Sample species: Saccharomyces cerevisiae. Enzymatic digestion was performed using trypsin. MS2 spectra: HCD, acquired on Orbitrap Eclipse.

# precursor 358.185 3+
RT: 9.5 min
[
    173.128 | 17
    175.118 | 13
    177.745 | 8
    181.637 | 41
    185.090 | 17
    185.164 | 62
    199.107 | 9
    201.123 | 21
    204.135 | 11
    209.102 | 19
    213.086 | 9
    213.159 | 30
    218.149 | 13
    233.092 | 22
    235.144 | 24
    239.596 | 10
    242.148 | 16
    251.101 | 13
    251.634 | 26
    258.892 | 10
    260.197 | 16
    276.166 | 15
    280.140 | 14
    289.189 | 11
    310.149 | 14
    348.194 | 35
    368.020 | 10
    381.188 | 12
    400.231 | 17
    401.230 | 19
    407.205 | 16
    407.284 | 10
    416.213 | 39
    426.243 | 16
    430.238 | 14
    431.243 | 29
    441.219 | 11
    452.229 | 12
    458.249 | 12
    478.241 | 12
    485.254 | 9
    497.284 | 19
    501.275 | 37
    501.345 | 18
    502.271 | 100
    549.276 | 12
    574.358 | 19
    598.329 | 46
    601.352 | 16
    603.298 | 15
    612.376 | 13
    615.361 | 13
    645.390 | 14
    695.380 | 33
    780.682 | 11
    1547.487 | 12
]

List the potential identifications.
VYDPTAHAAK
Certainty: 99%

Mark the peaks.
y2-NH3 (201.123) | y2 (218.149) | a2 (235.144) | int(AHA) (280.140) | y3 (289.189) | int(TAH) (310.149) | y7(2+) (348.194) | int(TAHA) (381.188) | int(PTAH) (407.205) | y4 (426.243) | int(PTAHA) (478.241) | y5 (497.284) | int(PTAHAA) (549.276) | y6 (598.329) | y7 (695.380)